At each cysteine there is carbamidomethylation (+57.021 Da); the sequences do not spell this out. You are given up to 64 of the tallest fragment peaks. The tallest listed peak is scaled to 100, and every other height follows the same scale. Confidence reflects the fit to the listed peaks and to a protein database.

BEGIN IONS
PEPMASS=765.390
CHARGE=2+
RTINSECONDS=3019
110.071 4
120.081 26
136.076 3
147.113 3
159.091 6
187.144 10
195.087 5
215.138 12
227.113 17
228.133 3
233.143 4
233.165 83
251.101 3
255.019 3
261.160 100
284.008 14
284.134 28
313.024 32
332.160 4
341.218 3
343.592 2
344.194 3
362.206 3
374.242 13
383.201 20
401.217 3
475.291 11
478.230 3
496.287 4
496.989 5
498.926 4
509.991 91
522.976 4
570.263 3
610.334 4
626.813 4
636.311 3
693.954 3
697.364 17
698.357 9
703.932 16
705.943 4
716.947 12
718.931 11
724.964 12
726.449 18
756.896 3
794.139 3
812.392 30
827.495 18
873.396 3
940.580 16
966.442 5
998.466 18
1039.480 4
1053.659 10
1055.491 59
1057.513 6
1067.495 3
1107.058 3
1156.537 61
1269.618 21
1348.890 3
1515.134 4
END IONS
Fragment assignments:
227.113,y2 +HA
284.134,y3 +G
383.201,y4 +V
496.287,y5 +I
610.334,y6 +N
697.364,y7 +S
812.392,y8 +D
998.466,y9 +W
1055.491,y10 +G
1156.537,y11 +T
1269.618,y12 +L
261.160,b2 +LF
374.242,b3 +L
475.291,b4 +T
570.263,y11-NH3(2+)
233.165,a2
187.144,internal LT-CO
195.087,internal GH
215.138,internal LT
228.133,internal NI
344.194,internal FLT-H2O
362.206,internal FLT
110.071,imm(H)
120.081,imm(F)
159.091,imm(W)
Candidate peptides:
1. LFLTGWDSNIVGHA	99%
Mods: none; Calculated monoisotopic mass: 1528.7674 Da; Share of listed intensity explained: 61%; Backbone bonds with an ion: 11 of 13; From protein: NADPH oxidase 1 (NOX1, Q9Y5S8); Taxon: Homo sapiens; Order not fixed by the main ion series: L1-F2, H13-A14

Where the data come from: The origin of the sample is Homo sapiens. These are HCD spectra.